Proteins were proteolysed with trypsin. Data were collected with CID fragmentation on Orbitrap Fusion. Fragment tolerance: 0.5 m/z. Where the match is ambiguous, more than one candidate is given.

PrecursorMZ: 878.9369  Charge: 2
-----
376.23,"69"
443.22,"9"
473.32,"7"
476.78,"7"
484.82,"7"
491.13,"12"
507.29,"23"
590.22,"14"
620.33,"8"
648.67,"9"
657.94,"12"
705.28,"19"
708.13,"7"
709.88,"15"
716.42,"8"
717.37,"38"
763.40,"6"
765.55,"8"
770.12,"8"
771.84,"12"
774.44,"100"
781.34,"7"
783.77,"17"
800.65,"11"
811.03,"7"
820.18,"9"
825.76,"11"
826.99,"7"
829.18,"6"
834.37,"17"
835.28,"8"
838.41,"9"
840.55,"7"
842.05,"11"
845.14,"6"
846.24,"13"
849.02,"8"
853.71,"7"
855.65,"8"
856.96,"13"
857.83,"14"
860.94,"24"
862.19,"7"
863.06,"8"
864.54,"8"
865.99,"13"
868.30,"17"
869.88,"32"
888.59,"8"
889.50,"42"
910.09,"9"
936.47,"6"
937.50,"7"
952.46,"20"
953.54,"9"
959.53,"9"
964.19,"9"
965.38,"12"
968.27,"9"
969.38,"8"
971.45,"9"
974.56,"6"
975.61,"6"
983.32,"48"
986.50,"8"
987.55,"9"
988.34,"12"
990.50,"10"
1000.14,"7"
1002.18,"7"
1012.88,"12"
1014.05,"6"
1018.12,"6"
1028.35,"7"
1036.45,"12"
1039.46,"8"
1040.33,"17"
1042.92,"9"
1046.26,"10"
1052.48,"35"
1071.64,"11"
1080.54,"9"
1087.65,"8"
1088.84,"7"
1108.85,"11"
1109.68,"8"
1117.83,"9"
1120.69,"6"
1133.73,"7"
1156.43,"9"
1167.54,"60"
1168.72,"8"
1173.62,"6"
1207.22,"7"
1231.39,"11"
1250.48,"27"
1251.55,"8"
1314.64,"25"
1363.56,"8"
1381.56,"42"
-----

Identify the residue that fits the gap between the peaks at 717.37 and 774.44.
The gap is 57.07, which matches glycine (G), residue mass 57.02.

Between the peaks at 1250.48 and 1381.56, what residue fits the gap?
It works out to 131.08, which fits methionine (M) (residue mass 131.04).

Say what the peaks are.
376.23 y1+ +K[TMT6plex], 507.29 y2+ +M, 620.33 y3+ +L, 717.37 y4+ +P, 774.44 y5+ +G, 889.50 y6+ +D, 1052.48 y7+ +Y, 1167.54 y8+ +D, 1314.64 y9+ +F, 657.94 y9++, 771.84 y11++ +VE, 443.22 b4+, 590.22 b5+ +F, 705.28 b6+ +D, 868.30 b7+ +Y, 983.32 b8+ +D, 1040.33 b9+ +G, 1250.48 b11+ +PL, 1381.56 b12+ +M, 965.38 b8-H2O+, 1363.56 b12-H2O+, 869.88 precursor-H2O++, 1168.72 y8+ isotope, 1251.55 b11+ isotope

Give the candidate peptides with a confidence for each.
VDVEFDYDGPLMK[TMT6plex] - firm, 99%

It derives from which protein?
4-aminobutyrate aminotransferase, mitochondrial (ABAT, P80404), residues 35 to 47.

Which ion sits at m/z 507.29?
Peak m/z 507.29 -> y2+: the last 2 residues (MK), charge 1+.